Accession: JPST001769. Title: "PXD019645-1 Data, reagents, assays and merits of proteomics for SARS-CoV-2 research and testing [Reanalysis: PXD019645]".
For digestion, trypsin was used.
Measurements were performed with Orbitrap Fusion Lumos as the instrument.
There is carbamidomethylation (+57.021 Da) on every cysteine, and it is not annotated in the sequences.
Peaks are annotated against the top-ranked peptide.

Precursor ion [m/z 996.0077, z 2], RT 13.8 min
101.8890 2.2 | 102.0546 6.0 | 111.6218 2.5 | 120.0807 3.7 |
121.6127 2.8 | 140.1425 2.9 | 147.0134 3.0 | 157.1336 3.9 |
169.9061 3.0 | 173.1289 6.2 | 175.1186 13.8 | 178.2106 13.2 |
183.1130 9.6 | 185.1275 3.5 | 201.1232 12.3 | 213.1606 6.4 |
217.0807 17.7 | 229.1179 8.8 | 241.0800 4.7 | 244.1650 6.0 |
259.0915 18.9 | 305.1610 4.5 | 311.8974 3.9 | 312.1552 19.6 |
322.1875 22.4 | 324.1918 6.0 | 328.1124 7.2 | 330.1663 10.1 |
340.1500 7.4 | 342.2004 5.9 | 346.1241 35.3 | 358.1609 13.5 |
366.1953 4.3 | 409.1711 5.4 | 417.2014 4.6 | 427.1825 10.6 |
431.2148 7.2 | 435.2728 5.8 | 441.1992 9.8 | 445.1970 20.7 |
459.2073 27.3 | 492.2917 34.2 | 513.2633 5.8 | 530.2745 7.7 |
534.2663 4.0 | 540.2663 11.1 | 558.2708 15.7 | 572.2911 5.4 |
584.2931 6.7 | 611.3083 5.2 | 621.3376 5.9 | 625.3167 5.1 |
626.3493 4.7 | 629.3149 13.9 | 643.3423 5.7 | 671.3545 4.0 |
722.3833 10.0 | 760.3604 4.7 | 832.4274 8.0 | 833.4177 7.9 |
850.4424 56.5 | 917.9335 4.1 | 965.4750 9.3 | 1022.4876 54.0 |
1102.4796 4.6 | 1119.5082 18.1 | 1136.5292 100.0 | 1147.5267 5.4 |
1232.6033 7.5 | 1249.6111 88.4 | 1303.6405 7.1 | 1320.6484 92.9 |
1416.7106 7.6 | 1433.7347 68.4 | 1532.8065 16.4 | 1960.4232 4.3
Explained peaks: 102.0546 immonium E; 120.0807 immonium F; 157.1336 int(LA-CO); 173.1289 a2; 175.1186 y1; 183.1130 b2-H2O; 185.1275 int(LA); 201.1232 b2; 213.1606 int(VL); 217.0807 int(SE); 229.1179 int(EV); 241.0800 int(EE-H2O); 259.0915 int(EE); 305.1610 y2-NH3; 312.1552 b3-H2O; 322.1875 y2; 324.1918 int(EVL-H2O); 328.1124 int(SEE-H2O); 330.1663 b3; 340.1500 int(EEV-H2O); 342.2004 int(EVL); 346.1241 int(SEE); 358.1609 int(EEV); 431.2148 a4; 435.2728 y3; 441.1992 b4-H2O; 459.2073 b4; 492.2917 y4; 540.2663 b5-H2O; 558.2708 b5; 621.3376 y5; 625.3167 y11++; 671.3545 b6; 722.3833 y6; 832.4274 y7-H2O; 833.4177 y7-NH3; 850.4424 y7; 965.4750 y8; 1022.4876 y9; 1119.5082 y10-NH3; 1136.5292 y10; 1232.6033 y11-NH3; 1249.6111 y11; 1303.6405 y12-NH3; 1320.6484 y12; 1416.7106 y13-NH3; 1433.7347 y13; 1532.8065 y14
What it could be:
  LSEEVLALNGDQTEGIFR (prob. 99%)
Calculated monoisotopic mass: 1990.0007 Da; Mass error: +0.1 ppm